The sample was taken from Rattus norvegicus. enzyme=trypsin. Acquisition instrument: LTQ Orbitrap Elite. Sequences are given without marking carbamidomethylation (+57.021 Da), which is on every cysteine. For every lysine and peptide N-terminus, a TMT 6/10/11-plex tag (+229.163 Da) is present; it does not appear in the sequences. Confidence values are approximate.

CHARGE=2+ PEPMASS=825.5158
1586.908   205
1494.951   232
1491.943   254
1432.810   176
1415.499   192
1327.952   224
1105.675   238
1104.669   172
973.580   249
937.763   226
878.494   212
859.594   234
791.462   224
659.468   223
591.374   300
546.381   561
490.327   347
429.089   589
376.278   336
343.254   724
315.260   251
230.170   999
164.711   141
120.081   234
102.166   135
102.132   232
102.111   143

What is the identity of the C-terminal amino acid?
It is lysine (K).

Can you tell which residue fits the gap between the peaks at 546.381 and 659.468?
The residue matching the gap of 113.087 is leucine or isoleucine (L/I), residue mass 113.084.

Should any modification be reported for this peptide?
Negative.

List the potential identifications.
LFTAESLIGLK
Match probability: 99%
Other contenders: -

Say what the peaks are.
Imm-F: 120.081
tag ion: 230.170
a1: 315.260
b1: 343.254
y1: 376.278
b2: 490.327
y3: 546.381
b3: 591.374
y4: 659.468
b5: 791.462
y6: 859.594
b6: 878.494
b7-H2O: 973.580
b8: 1104.669

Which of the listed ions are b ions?
b1, b2, b3, b5, b6 and b8.

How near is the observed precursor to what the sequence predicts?
Using the theoretical m/z of 825.5157, one obtains an error of +0.1 ppm.

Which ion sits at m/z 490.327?
m/z 490.327 is assigned as b2, that is, the first 2 residues (LF), charge 1+.